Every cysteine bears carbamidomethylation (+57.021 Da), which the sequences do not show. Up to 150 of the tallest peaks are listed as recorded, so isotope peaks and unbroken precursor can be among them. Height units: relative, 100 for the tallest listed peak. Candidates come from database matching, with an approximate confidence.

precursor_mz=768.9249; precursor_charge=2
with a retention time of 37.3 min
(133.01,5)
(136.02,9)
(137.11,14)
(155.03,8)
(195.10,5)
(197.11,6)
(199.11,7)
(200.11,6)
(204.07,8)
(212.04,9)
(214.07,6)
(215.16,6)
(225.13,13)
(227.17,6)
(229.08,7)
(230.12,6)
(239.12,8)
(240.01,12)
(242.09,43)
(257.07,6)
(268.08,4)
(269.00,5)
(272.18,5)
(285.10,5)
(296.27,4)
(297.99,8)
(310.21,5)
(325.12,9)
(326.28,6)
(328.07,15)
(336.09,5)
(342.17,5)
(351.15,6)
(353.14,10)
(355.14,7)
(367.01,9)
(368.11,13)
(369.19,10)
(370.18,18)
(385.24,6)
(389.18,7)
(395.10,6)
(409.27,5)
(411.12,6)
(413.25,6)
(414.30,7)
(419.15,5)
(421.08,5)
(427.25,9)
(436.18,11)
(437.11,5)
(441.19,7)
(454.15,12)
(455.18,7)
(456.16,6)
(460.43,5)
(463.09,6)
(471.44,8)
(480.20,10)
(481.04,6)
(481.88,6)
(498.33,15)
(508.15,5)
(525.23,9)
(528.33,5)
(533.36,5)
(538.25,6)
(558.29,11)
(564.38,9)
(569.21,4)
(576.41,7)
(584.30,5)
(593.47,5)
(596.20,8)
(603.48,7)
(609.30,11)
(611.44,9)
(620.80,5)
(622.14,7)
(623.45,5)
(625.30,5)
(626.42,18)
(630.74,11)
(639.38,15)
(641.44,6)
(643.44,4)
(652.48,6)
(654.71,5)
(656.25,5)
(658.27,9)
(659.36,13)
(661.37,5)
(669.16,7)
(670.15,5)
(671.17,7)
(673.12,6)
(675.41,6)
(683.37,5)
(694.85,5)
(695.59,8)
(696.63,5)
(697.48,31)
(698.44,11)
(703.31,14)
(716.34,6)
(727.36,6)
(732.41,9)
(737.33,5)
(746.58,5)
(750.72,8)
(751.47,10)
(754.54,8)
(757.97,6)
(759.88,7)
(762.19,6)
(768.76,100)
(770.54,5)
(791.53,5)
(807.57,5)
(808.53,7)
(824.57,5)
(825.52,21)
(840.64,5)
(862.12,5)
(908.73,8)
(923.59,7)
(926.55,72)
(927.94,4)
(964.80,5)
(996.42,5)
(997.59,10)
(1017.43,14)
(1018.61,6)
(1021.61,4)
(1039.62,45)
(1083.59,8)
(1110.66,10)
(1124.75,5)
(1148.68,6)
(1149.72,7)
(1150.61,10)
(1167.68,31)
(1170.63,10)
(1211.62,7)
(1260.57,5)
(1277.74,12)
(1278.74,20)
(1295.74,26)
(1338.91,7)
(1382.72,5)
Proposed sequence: LQKAGTYLCLLEK
Posterior probability: 90%
Alternatives: LQKGATYLCLLEK, probability 5%
The order of two neighbouring residues is in doubt.
Formula: C69H117N17O20S
Mass error: -1.9 ppm
Explained intensity: 20%
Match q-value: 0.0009
Precursor neutral mass: 1535.835 Da
Residues whose order the peaks leave open: L1-Q2, T6-L10, L11-K13
Peak identities under the best match:
mz,ion
1039.62,y8+
242.09,b2+
1167.68,y10+
1295.74,y11+
1278.74,y11-NH3+
370.18,b3+
498.33,b5+
225.13,b2-NH3+
1277.74,y11-H2O+
1150.61,y10-NH3+
136.02,imm. Y
441.19,b4+
389.18,y3+
759.88,precursor-H2O++
413.25,a4+
1148.68,b10+
584.30,y10++
1021.61,y8-H2O+

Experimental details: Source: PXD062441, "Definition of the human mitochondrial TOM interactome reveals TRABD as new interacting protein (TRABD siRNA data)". Species of origin: Homo sapiens. Recorded for this sample: strain: HEK293 Flp-In T-REx; material: whole cell lysate; medium: SILAC DMEM high glucose with 10% dialyzed FBS; time: 72 h after siRNA transfection; silac mix: TRABD siRNA versus non-targeting siRNA. The protease used was trypsin. Mass spectrometer Orbitrap Ascend, fragmentation HCD. Fragment tolerance: 0.5 m/z.